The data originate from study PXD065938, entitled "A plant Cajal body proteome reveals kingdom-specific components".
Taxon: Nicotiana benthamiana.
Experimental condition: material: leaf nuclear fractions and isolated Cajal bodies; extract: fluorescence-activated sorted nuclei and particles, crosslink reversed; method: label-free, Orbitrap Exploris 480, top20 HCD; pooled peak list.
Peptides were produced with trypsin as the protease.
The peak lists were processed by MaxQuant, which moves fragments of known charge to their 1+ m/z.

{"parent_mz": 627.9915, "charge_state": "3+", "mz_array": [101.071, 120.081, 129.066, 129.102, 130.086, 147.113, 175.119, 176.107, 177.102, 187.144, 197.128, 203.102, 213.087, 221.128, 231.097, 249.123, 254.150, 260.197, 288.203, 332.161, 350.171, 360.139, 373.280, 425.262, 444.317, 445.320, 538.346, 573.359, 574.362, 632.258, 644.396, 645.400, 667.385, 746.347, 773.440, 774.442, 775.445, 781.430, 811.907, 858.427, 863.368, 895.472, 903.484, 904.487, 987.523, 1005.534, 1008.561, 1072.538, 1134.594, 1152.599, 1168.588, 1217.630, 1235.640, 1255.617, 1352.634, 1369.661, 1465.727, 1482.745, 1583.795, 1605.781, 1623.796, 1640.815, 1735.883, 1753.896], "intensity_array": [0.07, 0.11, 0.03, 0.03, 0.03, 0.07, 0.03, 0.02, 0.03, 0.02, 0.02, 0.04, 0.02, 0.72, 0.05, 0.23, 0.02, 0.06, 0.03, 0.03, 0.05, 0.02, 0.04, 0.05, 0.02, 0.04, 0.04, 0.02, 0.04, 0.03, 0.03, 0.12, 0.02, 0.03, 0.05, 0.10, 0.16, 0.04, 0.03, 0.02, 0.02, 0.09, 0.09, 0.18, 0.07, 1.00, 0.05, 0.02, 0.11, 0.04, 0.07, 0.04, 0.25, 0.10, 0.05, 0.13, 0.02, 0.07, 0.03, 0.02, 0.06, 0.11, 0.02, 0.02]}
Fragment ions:
175.119	y1 +R
288.203	y2 +L
425.262	y3 +H
538.346	y4 +L
667.385	y5 +E
781.430	y6 +N
895.472	y7 +N
1008.561	y8 +L
1168.588	y9 +C[+57.0215]
1255.617	y10 +S
1369.661	y11 +N
1482.745	y12 +L
1583.795	y13 +T
1640.815	y14 +G
1753.896	y15 +L
129.066	b2 +GA
1352.634	y11-NH3
1465.727	y12-NH3
1623.796	y14-NH3
811.907	y14-H2O++
1735.883	y15-H2O
101.071	a2
Candidates:
1. GALGTLNSC[+57.0215]LNNELHLR - 99%
Molecular formula: C78H132N26O26S
Share of listed intensity explained: 22%
Backbone bonds with an ion: 15 of 16
Measured neutral mass: 1880.953 Da
Residues whose order the peaks leave open: G1-A2